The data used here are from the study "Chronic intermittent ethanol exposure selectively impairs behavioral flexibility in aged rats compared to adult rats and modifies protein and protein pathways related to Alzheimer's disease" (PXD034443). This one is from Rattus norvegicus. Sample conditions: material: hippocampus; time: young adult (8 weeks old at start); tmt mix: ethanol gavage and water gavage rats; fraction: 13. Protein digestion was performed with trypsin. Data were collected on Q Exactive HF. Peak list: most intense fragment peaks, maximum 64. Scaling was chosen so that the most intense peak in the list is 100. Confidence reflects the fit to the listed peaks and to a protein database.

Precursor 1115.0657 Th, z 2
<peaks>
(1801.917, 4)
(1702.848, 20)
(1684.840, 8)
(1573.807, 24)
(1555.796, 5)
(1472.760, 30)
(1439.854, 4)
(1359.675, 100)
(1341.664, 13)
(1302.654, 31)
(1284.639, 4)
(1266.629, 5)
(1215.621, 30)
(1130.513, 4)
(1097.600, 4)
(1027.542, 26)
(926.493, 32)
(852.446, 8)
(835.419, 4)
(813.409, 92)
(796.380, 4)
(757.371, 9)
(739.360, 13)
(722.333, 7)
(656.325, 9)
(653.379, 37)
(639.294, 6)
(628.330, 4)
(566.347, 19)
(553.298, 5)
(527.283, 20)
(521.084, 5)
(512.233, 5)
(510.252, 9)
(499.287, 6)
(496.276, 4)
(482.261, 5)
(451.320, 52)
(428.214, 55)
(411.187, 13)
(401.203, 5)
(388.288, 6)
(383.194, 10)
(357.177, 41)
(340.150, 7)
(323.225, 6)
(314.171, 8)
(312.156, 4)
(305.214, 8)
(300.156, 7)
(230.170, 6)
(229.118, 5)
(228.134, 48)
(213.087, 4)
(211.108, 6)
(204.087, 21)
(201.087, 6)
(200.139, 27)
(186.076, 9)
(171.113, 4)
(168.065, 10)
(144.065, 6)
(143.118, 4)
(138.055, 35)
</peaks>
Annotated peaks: y(1) at 451.32 | y(2) at 566.35 | y(3) at 653.38 | y(4) at 813.41 | y(5) at 926.49 | y(6) at 1027.54 | y(8) at 1215.62 | y(9) at 1302.65 | y(10) at 1359.68 | y(11) at 1472.76 | y(12) at 1573.81 | y(13) at 1702.85 | y(14) at 1801.92 | b(2) at 228.13 | b(3) at 357.18 | b(4) at 428.21 | b(5) at 527.28 | b(6) at 656.33 | b(7) at 757.37 | y(4)-NH3 at 796.38 | y(9)-H2O at 1284.64 | y(10)-H2O at 1341.66 | y(12)-H2O at 1555.80 | y(13)-H2O at 1684.84 | b(2)-NH3 at 211.11 | b(3)-NH3 at 340.15 | b(4)-NH3 at 411.19 | b(5)-NH3 at 510.25 | b(6)-NH3 at 639.29 | b(7)-H2O at 739.36 | b(8)-H2O at 852.45 | a(2) at 200.14 | a(5) at 499.29 | a(6) at 628.33 | internal AV-CO at 143.12 | internal AV at 171.11 | internal EA at 201.09 | internal VE at 229.12 | internal EAV at 300.16 | internal LEA at 314.17 | internal AVET at 401.20 | tag ion at 305.21
Proposed peptide: NLEAVETLGSTSTIC[Carbamidomethyl]SDK[TMTpro]
Est. probability: 99%
Mods: carbamidomethylation on C15 and a TMTpro tag on K18
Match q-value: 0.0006
Order not shown by the fragments: N1-L2, T11-S12